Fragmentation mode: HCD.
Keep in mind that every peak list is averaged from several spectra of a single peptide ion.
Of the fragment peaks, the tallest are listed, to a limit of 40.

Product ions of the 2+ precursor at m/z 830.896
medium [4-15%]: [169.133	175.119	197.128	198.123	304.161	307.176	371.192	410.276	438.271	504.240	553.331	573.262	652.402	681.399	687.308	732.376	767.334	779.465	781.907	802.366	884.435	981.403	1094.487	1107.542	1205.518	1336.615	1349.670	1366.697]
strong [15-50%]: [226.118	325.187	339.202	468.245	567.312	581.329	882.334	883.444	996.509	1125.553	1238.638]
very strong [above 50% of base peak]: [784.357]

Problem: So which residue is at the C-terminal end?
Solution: Arginine (R)

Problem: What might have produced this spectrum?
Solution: VPQLEIVPNS(+79.96)AEER - 0.99

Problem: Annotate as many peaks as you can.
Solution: 175.119 [y1], 304.161 [y2], 504.240 [y4], 882.334 [y7], 981.403 [y8], 1094.487 [y9], 1336.615 [y11], 197.128 [b2], 325.187 [b3], 438.271 [b4], 567.312 [b5], 779.465 [b7], 1205.518 [y10-H2O], 307.176 [b3-H2O], 169.133 [a2], 410.276 [a4], 339.202 [int. PQL], 371.192 [int. QLE], 468.245 [int. PQLE], 581.329 [int. PQLEI]

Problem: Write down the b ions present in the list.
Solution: b2, b3, b4, b5 and b7.

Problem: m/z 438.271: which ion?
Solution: The signal at m/z 438.271 corresponds to b4, namely the first 4 residues (VPQL), charge 1+.

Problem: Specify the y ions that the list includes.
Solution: y1, y2, y4, y7, y8, y9 and y11.